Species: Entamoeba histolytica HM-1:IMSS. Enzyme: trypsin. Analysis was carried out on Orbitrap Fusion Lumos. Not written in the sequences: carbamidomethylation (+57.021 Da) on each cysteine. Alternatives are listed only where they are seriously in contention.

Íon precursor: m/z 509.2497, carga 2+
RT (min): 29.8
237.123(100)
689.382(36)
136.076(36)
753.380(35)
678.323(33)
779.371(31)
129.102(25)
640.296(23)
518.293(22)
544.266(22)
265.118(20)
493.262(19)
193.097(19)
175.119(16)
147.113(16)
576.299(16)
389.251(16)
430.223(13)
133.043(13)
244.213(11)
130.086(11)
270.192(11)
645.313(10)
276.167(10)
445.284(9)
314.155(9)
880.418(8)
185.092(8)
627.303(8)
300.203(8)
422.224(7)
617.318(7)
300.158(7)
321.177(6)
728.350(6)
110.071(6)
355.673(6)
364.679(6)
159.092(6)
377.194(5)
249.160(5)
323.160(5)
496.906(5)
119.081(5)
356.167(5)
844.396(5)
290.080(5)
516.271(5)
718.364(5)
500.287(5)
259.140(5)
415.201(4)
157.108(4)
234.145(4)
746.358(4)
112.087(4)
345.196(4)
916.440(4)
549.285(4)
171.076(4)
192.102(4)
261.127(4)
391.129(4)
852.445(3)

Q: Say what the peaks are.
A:
* 129.102 = y1-H2O
* 130.086 = y1-NH3
* 136.076 = immonium Y
* 147.113 = y1
* 234.145 = y2
* 237.123 = a2
* 265.118 = b2
* 321.177 = y3
* 345.196 = y7-CH4SO(2+)
* 377.194 = y7(2+)
* 422.224 = y4
* 493.262 = y5
* 576.299 = y6-CH4SO
* 640.296 = y6
* 689.382 = y7-CH4SO
* 753.380 = y7
* 852.445 = y8-CH4SO
* 916.440 = y8

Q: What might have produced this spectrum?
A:
1. TYLM[Oxidation]ATSSK (0.99)
Probably co-isolated: RICNTTTCEITR, charge 3, m/z 508.91; its peaks: y1 175.119, b2 270.192, y2 276.167, y3 389.251, b3 430.223, y4 518.293, b4 544.266, b5 645.313, y5 678.323, b6 746.358, y6 779.371, y7 880.418